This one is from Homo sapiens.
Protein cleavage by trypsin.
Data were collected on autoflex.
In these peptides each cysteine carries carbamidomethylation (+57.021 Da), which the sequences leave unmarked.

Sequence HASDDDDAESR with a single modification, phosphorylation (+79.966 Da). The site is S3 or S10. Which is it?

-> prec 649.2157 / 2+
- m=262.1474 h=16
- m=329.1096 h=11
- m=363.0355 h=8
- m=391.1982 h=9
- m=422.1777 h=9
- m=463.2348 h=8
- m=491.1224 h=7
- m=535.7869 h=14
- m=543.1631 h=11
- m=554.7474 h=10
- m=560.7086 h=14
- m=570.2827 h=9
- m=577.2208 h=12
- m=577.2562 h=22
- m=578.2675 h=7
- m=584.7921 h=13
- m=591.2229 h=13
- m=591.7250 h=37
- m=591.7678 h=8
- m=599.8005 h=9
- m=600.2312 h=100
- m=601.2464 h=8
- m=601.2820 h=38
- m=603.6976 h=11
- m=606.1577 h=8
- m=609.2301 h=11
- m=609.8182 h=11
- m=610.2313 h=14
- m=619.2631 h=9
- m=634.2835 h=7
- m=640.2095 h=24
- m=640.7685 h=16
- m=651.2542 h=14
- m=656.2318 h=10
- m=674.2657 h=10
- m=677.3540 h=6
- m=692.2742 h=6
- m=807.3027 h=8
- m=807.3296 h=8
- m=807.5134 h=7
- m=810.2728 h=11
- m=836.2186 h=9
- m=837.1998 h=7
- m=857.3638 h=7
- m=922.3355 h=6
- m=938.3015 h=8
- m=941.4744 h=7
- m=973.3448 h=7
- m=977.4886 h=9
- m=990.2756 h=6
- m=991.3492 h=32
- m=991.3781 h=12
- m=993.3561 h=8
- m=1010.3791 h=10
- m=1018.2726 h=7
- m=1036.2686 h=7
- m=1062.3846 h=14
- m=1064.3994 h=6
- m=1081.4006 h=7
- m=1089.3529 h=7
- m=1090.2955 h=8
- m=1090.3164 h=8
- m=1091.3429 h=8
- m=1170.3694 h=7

On the basis of y2 at 262.1474, y5 at 577.2562 and b7 at 836.2186, the site that fits is S3, not S10. The modification is located at S3, i.e. HAS(+79.97)DDDDAESR.

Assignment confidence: 0.99
Peak identities: {"262.1474": "y2", "391.1982": "y3", "491.1224": "b4", "577.2562": "y5", "600.2312": "prec-H3PO4^2", "606.1577": "b5", "640.2095": "prec-H2O^2", "674.2657": "y6-H2O", "692.2742": "y6", "807.3027": "y7", "836.2186": "b7", "922.3355": "y8", "938.3015": "b9-H3PO4", "991.3492": "y9-H3PO4", "1018.2726": "b9-H2O", "1036.2686": "b9", "1062.3846": "y10-H3PO4", "1089.3529": "y9"}